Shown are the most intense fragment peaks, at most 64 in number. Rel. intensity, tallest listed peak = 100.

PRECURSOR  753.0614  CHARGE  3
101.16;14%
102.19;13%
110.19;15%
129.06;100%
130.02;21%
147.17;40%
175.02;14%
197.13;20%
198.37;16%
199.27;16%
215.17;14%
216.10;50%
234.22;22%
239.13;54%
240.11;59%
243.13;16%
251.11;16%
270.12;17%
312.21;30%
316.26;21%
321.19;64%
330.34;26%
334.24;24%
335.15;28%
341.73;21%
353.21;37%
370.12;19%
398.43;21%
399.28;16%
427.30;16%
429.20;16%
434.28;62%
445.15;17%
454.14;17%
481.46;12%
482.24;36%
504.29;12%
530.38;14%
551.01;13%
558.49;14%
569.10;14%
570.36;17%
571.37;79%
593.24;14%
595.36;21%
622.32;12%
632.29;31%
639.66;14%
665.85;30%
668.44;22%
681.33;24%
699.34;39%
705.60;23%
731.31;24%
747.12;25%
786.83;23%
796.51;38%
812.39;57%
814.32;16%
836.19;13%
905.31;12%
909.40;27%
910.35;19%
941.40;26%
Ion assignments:
147.17 y1 +K
234.22 y2 +S
321.19 y3 +S
434.28 y4 +L
571.37 y5 +H
699.34 y6 +Q
812.39 y7 +I
941.40 y8 +E
622.32 y11(2+) +SQS
665.85 y12(2+) +S
786.83 y14(2+) +EL
216.10 y2-H2O
239.13 b2-H2O
240.11 b2-NH3
353.21 b3-NH3
101.16 a1
129.06 b2(2+) or y1-H2O
482.24 y13(3+) or b4-NH3
747.12 precursor-H2O(3+)
110.19 imm(H)
Proposed peptides:
* QKLESVELSSQSEIQHLSSK (confidence 99%)
Chemical formula: C95H161N27O36
Theoretical neutral mass: 2256.1598 Da
Bond coverage: 11 of 19
Precursor neutral mass: 2256.162 Da
Order not fixed by the main ion series: Q1-V6, E7-L8, S10-S12

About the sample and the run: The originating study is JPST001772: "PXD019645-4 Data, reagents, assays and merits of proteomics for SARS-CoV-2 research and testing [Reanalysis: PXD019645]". The proteins underwent trypsin digestion. Acquisition was done on Orbitrap Fusion Lumos. Expect fragment mass errors of up to 0.5 m/z.